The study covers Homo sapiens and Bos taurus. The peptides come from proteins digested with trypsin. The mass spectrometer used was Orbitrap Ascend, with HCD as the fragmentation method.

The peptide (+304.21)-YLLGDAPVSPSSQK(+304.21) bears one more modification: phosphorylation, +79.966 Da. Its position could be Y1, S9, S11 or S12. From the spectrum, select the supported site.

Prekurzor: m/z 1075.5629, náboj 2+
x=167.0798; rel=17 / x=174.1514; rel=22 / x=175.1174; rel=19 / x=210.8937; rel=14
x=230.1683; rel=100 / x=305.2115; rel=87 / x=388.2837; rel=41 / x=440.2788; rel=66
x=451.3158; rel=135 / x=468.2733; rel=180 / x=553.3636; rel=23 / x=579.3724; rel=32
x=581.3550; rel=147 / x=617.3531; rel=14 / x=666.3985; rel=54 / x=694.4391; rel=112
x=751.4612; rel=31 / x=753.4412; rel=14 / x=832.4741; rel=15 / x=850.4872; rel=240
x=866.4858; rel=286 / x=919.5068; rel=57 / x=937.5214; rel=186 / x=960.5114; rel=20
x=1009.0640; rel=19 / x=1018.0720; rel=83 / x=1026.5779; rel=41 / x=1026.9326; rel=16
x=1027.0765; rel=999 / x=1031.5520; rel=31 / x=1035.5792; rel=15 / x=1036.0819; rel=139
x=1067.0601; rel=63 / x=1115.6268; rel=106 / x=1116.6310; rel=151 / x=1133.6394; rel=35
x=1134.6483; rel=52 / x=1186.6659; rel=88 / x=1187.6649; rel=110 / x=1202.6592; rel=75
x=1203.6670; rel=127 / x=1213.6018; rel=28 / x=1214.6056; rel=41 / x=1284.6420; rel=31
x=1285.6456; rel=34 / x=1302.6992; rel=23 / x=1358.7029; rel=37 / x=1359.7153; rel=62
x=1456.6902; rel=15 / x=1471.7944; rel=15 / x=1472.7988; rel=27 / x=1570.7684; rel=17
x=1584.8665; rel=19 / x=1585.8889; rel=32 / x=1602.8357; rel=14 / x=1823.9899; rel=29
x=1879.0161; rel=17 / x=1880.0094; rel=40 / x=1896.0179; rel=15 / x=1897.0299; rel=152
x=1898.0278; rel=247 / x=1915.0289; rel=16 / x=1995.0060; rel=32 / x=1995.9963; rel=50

A modification at S9 accounts for y4 at 753.4412 and y5 at 850.4872, whereas one at S11 does not. The ion evidence from y3 at 666.3985, y4 at 753.4412 and y5 at 850.4872 matches a modified S9 and not a modification on S12. When tested against b1 at 468.2733, b2 at 581.3550 and b5 at 866.4858, the placement at S9 holds and the placement at Y1 does not. The modification is on S9: (+304.21)-YLLGDAPVS(+79.97)PSSQK(+304.21).

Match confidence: secure, 99%
Matched peaks:
y1: 451.3158
y2: 579.3724
y3: 666.3985
y4: 753.4412
y5: 850.4872
y8: 1213.6018
y9: 1284.6420
y11: 1456.6902
b1: 468.2733
b2: 581.3550
b3: 694.4391
b4: 751.4612
b5: 866.4858
b6: 937.5214
b8: 1133.6394
y5-H2O: 832.4741
y9-H3PO4: 1186.6659
y11-H3PO4: 1358.7029
y12-H3PO4: 1471.7944
y13-H3PO4: 1584.8665
b6-H2O: 919.5068
b8-H2O: 1115.6268
b9-H3PO4: 1202.6592
a1: 440.2788
a2: 553.3636
parent-H3PO4^2: 1026.5779
tag ion: 305.2115
y9-H3PO4+i: 1187.6649
y8+i: 1214.6056
y9+i: 1285.6456
y11-H3PO4+i: 1359.7153